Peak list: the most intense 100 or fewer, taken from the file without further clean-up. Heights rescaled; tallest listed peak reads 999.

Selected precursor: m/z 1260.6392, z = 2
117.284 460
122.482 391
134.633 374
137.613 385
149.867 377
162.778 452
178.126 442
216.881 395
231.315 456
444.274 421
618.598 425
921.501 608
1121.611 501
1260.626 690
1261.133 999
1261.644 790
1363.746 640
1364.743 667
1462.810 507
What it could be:
1) FWLADC(+57.02)HQVLETVGLATQLYR 60%
Interpreted peaks:
- 1364.743: y12 M+1
- 1363.746: y12
- 921.501: y8
- 1462.810: y13
- 1121.611: y10

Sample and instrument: Sample origin: Homo sapiens. Sample details: run type: fraction series; material: kidney cortex biopsy, pooled; fraction: gel slice 07. For digestion, trypsin was used. Instrument = Q Exactive HF.